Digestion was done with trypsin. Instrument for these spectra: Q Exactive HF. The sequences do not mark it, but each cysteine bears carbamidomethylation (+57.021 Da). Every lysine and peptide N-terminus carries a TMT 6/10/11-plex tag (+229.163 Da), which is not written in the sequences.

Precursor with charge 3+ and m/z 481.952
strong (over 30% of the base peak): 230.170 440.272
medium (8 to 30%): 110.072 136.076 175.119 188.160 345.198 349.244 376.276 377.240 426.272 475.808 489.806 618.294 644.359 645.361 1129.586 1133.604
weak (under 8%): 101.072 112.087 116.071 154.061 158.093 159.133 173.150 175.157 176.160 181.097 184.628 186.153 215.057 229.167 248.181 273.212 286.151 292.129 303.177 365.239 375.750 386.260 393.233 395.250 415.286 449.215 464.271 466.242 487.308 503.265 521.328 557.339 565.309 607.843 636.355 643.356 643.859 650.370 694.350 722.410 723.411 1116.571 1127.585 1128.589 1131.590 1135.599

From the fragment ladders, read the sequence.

Since the precursor at m/z 481.952 has charge 3+, its neutral mass is 1442.834 Da.

For the y series, read from the C-terminus and start from water plus a proton (19.018):
y1 175.119: +156.101 = R
y2 303.177: +128.058 = Q
y3 466.242: +163.065 = Y
y4 565.309: +99.067 = V
y5 694.350: +129.041 = E
Last y ion to whole peptide (MH+): 749.49 = a gap consistent with K(+229.16) + Y, after taking off the terminal +229.16

So far the sequence reads [gap 749.49]EVYQR, with masses in place of the unread parts.

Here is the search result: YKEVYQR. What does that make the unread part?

749.49: [TMT6plex]-YK[TMT6plex], 749.484 by calculation
The peptide's calculated mass is 1442.829 Da.

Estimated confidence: confident
Fragment ions: Imm-Q at 101.072, Imm-R-NH3 at 112.087, Imm-Y at 136.076, y1-NH3 at 158.093, y1 at 175.119, cleaved tag at 230.170, y2-NH3 at 286.151, y2 at 303.177, a1 at 365.239, b2²⁺ at 375.750, b1 at 393.233, b3²⁺ at 440.272, y3-NH3 at 449.215, y3 at 466.242, b4²⁺ at 489.806, y4 at 565.309, y5 at 694.350